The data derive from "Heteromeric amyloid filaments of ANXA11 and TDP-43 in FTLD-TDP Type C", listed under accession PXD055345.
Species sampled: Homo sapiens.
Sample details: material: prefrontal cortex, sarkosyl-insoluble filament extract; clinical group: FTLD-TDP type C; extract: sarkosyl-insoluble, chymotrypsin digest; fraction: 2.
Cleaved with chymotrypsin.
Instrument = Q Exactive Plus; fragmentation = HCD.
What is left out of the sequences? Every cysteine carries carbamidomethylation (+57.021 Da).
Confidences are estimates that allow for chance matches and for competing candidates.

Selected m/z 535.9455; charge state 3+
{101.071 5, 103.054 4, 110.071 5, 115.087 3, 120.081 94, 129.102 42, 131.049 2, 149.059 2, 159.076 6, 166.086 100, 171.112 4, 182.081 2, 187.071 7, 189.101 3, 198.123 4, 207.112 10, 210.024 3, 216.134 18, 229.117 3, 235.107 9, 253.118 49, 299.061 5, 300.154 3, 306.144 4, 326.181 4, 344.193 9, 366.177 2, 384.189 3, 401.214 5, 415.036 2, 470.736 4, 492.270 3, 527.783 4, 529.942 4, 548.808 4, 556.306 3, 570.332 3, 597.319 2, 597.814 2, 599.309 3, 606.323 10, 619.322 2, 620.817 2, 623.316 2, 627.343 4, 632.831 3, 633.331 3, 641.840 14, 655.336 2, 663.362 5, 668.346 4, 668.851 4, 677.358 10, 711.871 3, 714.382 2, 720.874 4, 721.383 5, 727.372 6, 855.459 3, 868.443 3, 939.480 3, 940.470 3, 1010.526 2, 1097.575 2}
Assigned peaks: 101.071 immonium Q, 120.081 immonium F, 159.076 internal-AS, 166.086 y1, 187.071 internal-DA, 198.123 b2-H2O, 216.134 b2, 229.117 internal-ID, 235.107 y2-H2O, 253.118 y2, 300.154 internal-IDA, 306.144 y3-H2O, 326.181 b3-H2O, 344.193 b3, 384.189 b4-NH3, 401.214 b4, 492.270 b9^2+, 529.942 prec-H2O^3+, 548.808 b10^2+, 597.319 b11-H2O^2+, 597.814 b11-NH3^2+, 599.309 b6, 606.323 b11^2+, 632.831 b12-H2O^2+, 633.331 b12-NH3^2+, 641.840 b12^2+, 668.346 b13-H2O^2+, 668.851 b13-NH3^2+, 677.358 b13^2+, 711.871 b14-H2O^2+, 720.874 b14^2+, 727.372 b7, 855.459 b8
Best hit: SKQGPTQKQIDAASF, 0.99
Backbone bonds with an ion: 12 of 14 | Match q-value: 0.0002 | Protein match: Saccharopine dehydrogenase-like oxidoreductase (SCCPDH, Q8NBX0) | Residues whose order the peaks leave open: S1-K2, P5-T6